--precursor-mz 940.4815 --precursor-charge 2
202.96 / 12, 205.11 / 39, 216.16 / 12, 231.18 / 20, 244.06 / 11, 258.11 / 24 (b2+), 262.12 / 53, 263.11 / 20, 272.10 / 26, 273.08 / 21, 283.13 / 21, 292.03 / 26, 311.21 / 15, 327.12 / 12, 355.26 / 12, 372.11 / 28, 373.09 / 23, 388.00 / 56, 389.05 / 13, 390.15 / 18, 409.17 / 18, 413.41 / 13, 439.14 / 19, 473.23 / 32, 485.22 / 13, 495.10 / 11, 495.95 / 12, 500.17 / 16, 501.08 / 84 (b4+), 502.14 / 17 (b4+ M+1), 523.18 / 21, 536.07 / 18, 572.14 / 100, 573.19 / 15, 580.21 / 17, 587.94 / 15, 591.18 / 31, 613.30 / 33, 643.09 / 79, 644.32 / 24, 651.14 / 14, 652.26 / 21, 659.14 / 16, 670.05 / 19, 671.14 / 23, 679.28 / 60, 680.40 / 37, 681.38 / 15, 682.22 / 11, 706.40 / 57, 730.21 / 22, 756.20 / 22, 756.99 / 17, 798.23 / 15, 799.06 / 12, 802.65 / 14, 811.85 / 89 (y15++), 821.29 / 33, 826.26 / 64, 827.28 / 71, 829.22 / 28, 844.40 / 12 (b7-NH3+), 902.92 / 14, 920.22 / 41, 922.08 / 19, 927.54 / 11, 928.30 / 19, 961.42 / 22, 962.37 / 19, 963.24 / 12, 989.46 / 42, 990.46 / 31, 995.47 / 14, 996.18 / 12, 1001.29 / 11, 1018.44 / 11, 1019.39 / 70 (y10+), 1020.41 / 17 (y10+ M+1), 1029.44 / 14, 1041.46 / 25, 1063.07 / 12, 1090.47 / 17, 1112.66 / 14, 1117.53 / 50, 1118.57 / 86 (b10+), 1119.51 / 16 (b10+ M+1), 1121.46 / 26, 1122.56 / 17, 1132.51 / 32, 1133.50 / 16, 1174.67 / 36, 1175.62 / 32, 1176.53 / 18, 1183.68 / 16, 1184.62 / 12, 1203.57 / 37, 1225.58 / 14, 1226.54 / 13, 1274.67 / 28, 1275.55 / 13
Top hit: KEQDSWSEAGGILFKGK, 85%
Modified residues: none | Monoisotopic mass: 1878.9476 Da | Precursor error: +0.5 ppm | Matched intensity: 16% | Backbone bonds with an ion: 4 of 16 | Source protein: Chromatin assembly factor 1 subunit A (CHAF1A, Q13111) | Residues: 220-236 | Residues the ladder does not order: K1-E2, Q3-D4, S5-S7, E8-G10, G11-K17

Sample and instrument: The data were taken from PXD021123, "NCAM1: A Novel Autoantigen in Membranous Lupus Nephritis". The material is from Homo sapiens. Proteolytic enzyme: trypsin. Measurements were performed with Orbitrap Fusion Lumos as the instrument. Low-resolution MS/MS; allow 0.5 m/z on fragment masses.